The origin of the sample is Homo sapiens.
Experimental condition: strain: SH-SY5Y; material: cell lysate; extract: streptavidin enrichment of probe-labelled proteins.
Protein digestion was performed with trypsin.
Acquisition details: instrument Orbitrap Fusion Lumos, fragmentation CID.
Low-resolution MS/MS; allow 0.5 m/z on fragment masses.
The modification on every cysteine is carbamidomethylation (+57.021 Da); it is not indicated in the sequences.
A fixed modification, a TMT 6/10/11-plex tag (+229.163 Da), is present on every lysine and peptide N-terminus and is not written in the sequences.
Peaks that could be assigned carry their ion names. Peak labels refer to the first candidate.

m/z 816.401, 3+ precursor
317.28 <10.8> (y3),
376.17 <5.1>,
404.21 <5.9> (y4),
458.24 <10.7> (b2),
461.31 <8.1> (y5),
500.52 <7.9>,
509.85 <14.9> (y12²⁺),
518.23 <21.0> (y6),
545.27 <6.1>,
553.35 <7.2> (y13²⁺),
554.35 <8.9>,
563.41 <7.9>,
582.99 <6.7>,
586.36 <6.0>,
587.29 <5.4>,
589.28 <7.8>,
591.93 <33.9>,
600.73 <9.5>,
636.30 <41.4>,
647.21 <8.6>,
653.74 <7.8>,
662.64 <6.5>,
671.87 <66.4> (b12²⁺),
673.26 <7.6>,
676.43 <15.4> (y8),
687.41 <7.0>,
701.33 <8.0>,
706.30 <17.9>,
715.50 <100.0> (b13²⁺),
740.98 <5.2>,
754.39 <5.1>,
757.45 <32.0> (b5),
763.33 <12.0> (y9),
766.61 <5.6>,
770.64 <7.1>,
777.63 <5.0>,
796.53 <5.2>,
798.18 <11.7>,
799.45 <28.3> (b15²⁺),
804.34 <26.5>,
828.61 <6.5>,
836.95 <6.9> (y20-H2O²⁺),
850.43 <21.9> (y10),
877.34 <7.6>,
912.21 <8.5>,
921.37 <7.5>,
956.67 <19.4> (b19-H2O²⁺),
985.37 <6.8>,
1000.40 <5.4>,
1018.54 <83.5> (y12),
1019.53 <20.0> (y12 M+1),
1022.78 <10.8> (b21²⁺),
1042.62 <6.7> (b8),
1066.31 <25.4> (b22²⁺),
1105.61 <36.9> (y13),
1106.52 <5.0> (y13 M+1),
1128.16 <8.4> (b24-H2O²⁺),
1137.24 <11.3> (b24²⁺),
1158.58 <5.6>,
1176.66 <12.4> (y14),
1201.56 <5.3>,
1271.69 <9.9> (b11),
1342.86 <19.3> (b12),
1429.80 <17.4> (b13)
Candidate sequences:
1. EVSPDPSTTGAASPASSSAGGSAAR (firm)
Modified residues: only the fixed ones | Formula: C96[13C]4H164N29[15N]O41 | Explained intensity: 66% | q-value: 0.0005 | Source protein: Endothelial transcription factor GATA-2 (GATA2, P23769) | Protein positions: 180-204 | Organism: Homo sapiens | Measured neutral mass: 2446.181 Da | Order taken from the database: E1-V2, S3-D5, P6-T8, T9-A11, P14-A15, S18-A19